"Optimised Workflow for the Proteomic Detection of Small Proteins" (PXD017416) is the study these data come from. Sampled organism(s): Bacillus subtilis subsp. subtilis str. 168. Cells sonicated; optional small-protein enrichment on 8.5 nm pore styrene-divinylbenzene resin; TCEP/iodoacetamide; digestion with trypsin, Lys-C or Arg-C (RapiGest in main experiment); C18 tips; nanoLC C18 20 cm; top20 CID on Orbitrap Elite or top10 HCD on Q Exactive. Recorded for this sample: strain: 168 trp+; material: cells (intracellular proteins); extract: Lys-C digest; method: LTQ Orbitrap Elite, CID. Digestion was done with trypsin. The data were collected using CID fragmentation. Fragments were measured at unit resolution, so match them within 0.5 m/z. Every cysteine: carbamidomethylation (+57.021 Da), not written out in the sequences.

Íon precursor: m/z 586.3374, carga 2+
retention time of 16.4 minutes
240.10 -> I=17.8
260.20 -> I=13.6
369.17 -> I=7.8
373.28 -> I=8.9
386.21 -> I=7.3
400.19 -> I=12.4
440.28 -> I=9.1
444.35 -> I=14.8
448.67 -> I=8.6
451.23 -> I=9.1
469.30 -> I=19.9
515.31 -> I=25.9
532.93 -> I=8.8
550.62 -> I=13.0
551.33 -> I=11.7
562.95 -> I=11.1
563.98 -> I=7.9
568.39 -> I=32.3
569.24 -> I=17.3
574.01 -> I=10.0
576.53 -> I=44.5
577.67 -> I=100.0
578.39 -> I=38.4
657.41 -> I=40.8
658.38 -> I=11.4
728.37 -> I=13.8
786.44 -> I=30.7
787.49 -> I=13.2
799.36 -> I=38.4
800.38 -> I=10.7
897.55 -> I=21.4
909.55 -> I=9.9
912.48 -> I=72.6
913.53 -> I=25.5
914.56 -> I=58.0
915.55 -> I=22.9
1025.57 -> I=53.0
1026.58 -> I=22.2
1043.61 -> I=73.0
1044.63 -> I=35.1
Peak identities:
precursor-H2O++ 577.67
y10 1043.61
b9 912.48
y9 914.56
b10 1025.57
y7 657.41
b8 799.36
y10 isotope 1044.63
y8 786.44
b4 or y5 515.31
b9 isotope 913.53
y9 isotope 915.55
y9-NH3 897.55
b2-H2O 240.10
y4 444.35
b7 728.37
y2 260.20
y8 isotope 787.49
b8++ 400.19
y7 isotope 658.38
b8 isotope 800.38
y3 373.28
b3-NH3 369.17
b3 386.21
Ranking:
* KEQEAAAALIK (prob. 99%)
Share of listed intensity explained: 73%
Bonds covered: 8 of 10
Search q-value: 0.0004
From protein: Peptidoglycan DL-endopeptidase CwlO (cwlO, P40767)
Protein positions: 257-267
Residues the ladder does not order: none